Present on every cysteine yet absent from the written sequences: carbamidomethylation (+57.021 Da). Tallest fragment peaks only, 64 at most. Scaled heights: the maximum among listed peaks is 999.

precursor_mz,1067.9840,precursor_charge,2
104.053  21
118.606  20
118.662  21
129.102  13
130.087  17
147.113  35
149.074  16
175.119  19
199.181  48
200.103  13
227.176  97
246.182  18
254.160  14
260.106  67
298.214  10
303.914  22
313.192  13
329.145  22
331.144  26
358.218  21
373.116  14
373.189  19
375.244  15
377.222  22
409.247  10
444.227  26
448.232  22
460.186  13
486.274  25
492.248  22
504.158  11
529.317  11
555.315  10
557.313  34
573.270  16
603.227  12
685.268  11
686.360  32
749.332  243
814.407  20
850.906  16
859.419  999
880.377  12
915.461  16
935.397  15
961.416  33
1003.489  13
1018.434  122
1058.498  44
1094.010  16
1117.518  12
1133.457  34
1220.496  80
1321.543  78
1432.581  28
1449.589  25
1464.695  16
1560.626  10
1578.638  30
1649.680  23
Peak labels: y1 +K (147.113) | y2 +V (246.182) | y3 +M (377.222) | y4 +D (492.248) | y6 +PC (749.332) | y8 +PD (961.416) | y9 +G (1018.434) | y10 +D (1133.457) | y11 +S (1220.496) | y12 +T (1321.543) | y13 +Q (1449.589) | y14 +E (1578.638) | y15 +A (1649.680) | b2 +LL (227.176) | b3 +M (358.218) | b4 +Q (486.274) | b5 +A (557.313) | b6 +E (686.360) | b7 +Q (814.407) | b8 +T (915.461) | b10 +SD (1117.518) | y1-H2O (129.102) | y1-NH3 (130.087) | y13-NH3 (1432.581) | y14-H2O (1560.626) | y16-H2O^2 (880.377) | a2 (199.181) | a5 (529.317) | int. QA (200.103) | int. MQ (260.106) | int. QAE (329.145) | int. MQA (331.144) | int. DPC (373.116) | int. LMQ (373.189) | int. LMQA (444.227) | int. MQAE (460.186) | int. PCDM (504.158) | int. PCDMV (603.227) | imm(M) (104.053)
Ranking:
1) LLMQAEQTSDGPDPCDMVK (confidence 90%)
Intensity explained: 51%; Cleavages seen: 15 of 18; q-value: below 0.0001; Protein: Voltage-dependent calcium channel subunit alpha-2/delta-1 (Cacna2d1, O08532); Position in protein: 1030-1048; Order not fixed by the main ion series: P12-D13, P14-C15

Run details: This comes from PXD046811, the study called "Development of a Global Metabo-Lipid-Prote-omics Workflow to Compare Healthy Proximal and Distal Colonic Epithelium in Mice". Sample species: Mus musculus. Protein digestion was performed with trypsin. Fragmentation: HCD; instrument: Q Exactive HF-X.